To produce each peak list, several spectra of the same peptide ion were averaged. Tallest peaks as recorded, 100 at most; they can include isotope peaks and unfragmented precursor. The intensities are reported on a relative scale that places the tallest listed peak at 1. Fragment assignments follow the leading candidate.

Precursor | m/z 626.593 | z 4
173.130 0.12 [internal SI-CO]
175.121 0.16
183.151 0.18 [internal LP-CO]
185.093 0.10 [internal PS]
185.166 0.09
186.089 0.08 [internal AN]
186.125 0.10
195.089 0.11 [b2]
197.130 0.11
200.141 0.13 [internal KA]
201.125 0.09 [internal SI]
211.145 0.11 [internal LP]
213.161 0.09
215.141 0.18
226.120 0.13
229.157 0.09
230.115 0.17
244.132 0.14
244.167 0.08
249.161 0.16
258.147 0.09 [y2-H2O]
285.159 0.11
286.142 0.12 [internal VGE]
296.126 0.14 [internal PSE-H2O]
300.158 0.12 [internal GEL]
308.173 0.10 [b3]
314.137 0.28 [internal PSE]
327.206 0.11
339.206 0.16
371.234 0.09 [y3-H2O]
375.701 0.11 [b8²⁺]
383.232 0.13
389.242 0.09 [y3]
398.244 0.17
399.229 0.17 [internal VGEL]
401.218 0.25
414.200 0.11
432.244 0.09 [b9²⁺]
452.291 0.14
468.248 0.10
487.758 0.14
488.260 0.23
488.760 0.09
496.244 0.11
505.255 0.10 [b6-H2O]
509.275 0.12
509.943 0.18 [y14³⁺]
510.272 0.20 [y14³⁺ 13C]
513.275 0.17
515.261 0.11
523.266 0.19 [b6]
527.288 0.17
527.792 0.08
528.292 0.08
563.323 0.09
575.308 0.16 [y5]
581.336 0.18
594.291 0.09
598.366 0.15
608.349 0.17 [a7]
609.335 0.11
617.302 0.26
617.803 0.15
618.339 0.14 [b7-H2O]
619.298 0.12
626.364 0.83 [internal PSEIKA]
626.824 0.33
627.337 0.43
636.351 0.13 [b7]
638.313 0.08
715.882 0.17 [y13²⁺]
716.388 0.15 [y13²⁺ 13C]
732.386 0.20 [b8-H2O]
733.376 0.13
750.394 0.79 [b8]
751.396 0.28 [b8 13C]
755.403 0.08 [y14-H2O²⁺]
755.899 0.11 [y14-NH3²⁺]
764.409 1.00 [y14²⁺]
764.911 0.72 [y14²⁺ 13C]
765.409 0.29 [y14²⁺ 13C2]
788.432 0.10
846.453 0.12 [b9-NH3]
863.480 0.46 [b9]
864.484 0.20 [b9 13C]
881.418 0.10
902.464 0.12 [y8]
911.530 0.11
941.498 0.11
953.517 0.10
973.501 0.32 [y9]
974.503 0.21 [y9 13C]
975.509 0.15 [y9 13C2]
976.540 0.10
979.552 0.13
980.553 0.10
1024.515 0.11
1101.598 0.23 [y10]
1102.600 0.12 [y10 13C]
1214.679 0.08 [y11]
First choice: GHIAGSINLLPSEIKANNVGELEK (almost certain, 99%)
Modified residues: none
Chemical formula: C109H183N31O36
Bond coverage: 14 of 23
Source protein: Uncharacterized protein YibN (yibN, P0AG27)

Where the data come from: The sample comes from Escherichia coli. The data were collected using HCD fragmentation.